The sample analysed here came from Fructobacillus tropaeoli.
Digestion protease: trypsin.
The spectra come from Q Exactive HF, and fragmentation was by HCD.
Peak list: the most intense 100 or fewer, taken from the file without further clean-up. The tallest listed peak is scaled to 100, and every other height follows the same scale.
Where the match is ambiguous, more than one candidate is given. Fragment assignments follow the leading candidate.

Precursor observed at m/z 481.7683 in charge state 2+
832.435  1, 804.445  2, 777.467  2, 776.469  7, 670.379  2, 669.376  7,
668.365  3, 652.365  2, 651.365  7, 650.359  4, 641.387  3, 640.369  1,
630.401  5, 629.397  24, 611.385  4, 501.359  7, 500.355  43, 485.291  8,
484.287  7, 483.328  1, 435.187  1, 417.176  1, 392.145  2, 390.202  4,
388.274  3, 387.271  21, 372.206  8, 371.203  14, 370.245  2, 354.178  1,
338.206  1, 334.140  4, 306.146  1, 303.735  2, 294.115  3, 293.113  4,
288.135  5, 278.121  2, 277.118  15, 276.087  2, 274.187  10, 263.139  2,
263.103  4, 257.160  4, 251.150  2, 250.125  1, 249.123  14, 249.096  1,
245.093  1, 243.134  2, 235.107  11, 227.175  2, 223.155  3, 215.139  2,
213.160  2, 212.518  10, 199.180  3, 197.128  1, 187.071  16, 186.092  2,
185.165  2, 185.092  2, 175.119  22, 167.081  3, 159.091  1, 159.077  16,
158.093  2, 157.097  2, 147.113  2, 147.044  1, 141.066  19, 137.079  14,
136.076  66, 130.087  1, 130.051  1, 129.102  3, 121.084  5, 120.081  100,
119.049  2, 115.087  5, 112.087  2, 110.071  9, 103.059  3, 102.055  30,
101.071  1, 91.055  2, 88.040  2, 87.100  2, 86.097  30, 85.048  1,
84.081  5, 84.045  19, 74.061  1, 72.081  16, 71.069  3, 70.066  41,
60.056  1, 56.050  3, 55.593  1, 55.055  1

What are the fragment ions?
175.119 → y1+ +R
274.187 → y2+ +V
387.271 → y3+ +L
500.355 → y4+ +L
629.397 → y5+ +E
776.469 → y6+ +F
187.071 → b2+ +AD
334.140 → b3+ +F
158.093 → y1-NH3+
257.160 → y2-NH3+
370.245 → y3-NH3+
611.385 → y5-H2O+
159.077 → a2+
306.146 → a3+
185.165 → int LV-CO
199.180 → int LL-CO
213.160 → int LV
215.139 → int EL-CO
227.175 → int LL
235.107 → int DF-CO
243.134 → int EL
249.123 → int FE-CO
263.103 → int DF
277.118 → int FE
390.202 → int FEL
392.145 → int DFE
72.081 → immonium V
84.045 → immonium E-H2O
86.097 → immonium L/I
88.040 → immonium D
102.055 → immonium E
112.087 → immonium R-NH3
120.081 → immonium F
85.048 → immonium E-H2O isotope
87.100 → immonium L/I isotope
103.059 → immonium E isotope
121.084 → immonium F isotope
250.125 → int FE-CO isotope
278.121 → int FE isotope
388.274 → y3+ isotope
501.359 → y4+ isotope
630.401 → y5+ isotope
777.467 → y6+ isotope

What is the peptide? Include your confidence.
ADFELLVR
Confidence: 99%

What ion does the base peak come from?
The ion immonium F gives the peak at m/z 120.081; it corresponds to the immonium ion of phenylalanine.

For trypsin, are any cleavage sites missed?
Zero missed sites.

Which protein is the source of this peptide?
Vicinal oxygen chelate (VOC) family (GloA) (R53137_KAKDMLNK_01434, A0ABM9N0R5), residues 56 to 63 (not unique: other genes encoding it, 1).

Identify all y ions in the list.
y1, y2, y3, y4, y5 and y6.